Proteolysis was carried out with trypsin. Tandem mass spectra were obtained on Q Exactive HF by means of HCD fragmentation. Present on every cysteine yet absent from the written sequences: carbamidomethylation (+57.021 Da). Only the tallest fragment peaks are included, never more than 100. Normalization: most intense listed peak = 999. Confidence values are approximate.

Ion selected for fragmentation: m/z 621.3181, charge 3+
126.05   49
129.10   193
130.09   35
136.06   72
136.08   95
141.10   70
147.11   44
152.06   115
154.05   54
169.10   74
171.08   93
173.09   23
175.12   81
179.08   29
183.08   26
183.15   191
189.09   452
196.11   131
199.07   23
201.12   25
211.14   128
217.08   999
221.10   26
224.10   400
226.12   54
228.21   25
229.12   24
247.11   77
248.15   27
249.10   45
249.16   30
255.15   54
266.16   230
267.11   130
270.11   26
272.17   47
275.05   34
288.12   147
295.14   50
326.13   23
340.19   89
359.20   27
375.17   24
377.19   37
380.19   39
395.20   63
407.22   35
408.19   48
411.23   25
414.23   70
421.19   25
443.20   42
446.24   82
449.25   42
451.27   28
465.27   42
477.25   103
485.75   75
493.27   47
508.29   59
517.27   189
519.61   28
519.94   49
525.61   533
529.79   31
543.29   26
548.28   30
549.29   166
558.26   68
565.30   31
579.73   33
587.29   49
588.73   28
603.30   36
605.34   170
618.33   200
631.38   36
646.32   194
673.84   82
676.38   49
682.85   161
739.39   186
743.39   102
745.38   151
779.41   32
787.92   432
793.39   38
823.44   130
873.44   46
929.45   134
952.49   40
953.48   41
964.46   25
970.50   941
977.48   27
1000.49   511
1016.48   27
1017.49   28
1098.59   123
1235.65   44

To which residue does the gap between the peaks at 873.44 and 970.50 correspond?
It works out to 97.06, which fits proline (P) (residue mass 97.05).

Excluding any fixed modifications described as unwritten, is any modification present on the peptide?
None to report.

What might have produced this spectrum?
SEAPLEHKPQVEASSPR, 99%

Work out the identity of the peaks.
141.10 internal AP-CO, 169.10 internal AP, 175.12 y1, 183.15 internal PL-CO, 189.09 a2, 199.07 b2-H2O, 201.12 internal VE-CO, 211.14 internal PL, 217.08 b2, 226.12 internal PQ, 229.12 internal VE, 249.10 internal EH-H2O, 255.15 y2-NH3, 266.16 internal HK, 267.11 internal EH, 270.11 b3-H2O, 272.17 y2, 288.12 b3, 340.19 internal PLE, 359.20 y3, 377.19 internal EHK-H2O, 380.19 internal LEH, 395.20 internal EHK, 411.23 internal EAPL, 446.24 y4, 477.25 internal PLEH, 485.75 y9++, 508.29 internal LEHK, 517.27 y5, 525.61 y14+++, 549.29 y15+++, 605.34 internal PLEHK, 618.33 y11++, 646.32 y6, 673.84 y12-H2O++, 682.85 y12++, 739.39 y13++, 745.38 y7, 779.41 y14-NH3++, 787.92 y14++, 823.44 y15++, 873.44 y8, 952.49 y9-H2O, 970.50 y9, 1098.59 y10, 1235.65 y11